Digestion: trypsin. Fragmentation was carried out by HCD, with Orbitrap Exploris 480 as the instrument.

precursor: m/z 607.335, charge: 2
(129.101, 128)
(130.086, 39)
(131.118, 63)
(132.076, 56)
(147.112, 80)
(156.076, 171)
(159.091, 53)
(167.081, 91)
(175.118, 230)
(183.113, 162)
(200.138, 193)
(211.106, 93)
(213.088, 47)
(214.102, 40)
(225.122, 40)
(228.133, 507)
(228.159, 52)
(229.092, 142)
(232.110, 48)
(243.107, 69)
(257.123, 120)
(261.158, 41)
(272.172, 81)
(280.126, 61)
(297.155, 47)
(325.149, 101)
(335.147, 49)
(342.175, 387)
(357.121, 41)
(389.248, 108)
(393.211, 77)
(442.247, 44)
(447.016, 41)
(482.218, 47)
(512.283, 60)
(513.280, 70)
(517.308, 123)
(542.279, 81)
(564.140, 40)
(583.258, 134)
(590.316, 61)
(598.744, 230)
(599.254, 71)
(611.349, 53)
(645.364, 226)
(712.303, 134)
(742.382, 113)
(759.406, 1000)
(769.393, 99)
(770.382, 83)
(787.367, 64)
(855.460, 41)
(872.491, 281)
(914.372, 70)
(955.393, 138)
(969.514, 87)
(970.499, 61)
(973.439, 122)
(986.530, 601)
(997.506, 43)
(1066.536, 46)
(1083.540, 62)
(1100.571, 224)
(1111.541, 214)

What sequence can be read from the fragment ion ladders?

Precursor m/z 607.335, charge 2+, neutral mass 1212.655 Da.

y series, reading in from the C-terminus, initial value water plus a proton (19.018):
y1 175.118: +156.100 = R
y3 389.248: +214.130 = a gap that may be L/I + T (this step gives no order)
y4 517.308: +128.060 = Q
y5 645.364: +128.056 = Q
y6 759.406: +114.042 = N
y7 872.491: +113.085 = L/I
y8 986.530: +114.039 = N
y9 1100.571: +114.041 = N
From the final y ion to the whole peptide (MH+): 113.09 = L/I

b series, read from the N-terminus, beginning at a proton (1.007):
b2 228.133: +227.126 = a gap that may be A + R, or L/I + N, or Q + V (this step gives no order)
b3 342.175: +114.042 = N

Partial sequence: LNNLNQQ[214.130]R. Each L may be isoleucine.

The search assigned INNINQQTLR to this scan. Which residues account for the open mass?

TL accounts for the 214.130 gap (calc. 214.132).
The peptide's calculated mass is 1212.657 Da.

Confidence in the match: 99%
Interpreted peaks: y1 (175.118) | a2 (200.138) | b2-NH3 (211.106) | b2 (228.133) | NN internal (229.092) | NQ internal (243.107) | QQ internal (257.123) | b3-NH3 (325.149) | b3 (342.175) | y3 (389.248) | y4 (517.308) | y9-NH3(2+) (542.279) | y5 (645.364) | y6-NH3 (742.382) | y6 (759.406) | y7-NH3 (855.460) | y7 (872.491) | y8-NH3 (969.514) | y8 (986.530) | y9-NH3 (1083.540) | y9 (1100.571)